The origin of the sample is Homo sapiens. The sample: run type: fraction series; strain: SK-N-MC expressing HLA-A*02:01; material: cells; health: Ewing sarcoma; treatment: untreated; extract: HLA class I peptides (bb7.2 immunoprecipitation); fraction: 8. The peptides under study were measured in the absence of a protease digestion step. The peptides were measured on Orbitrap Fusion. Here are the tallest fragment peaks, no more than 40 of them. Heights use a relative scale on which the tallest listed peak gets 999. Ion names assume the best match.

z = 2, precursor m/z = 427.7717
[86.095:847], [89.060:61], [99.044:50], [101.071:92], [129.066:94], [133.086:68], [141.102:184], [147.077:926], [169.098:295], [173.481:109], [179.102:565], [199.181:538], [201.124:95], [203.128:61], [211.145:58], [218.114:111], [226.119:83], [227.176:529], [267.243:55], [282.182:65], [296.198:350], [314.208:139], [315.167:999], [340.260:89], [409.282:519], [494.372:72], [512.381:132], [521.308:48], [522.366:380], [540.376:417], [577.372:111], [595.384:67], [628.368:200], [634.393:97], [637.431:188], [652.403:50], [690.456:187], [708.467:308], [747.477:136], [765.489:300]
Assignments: 86.095 -> imm. L/I, 129.066 -> y2-H2O, 141.102 -> internal PA-CO, 147.077 -> y2, 169.098 -> internal PA, 199.181 -> a2, 201.124 -> internal LS, 211.145 -> internal LP, 218.114 -> y3, 226.119 -> internal PAG, 227.176 -> b2, 282.182 -> internal LPA, 296.198 -> internal LLS-H2O, 314.208 -> internal LLS, 315.167 -> y4, 340.260 -> b3, 409.282 -> b4-H2O, 512.381 -> a5, 522.366 -> b5-H2O, 540.376 -> b5, 628.368 -> y7, 637.431 -> b6, 690.456 -> b7-H2O, 708.467 -> b7, 747.477 -> b8-H2O, 765.489 -> b8
Top hit: LLLSLPAGA - 99%
PTMs: none; Elemental formula: C40H71N9O11; Monoisotopic mass: 853.5273 Da; Precursor error: +1.8 ppm; Matched intensity: 84%; Species: Homo sapiens; Precursor neutral mass: 853.529 Da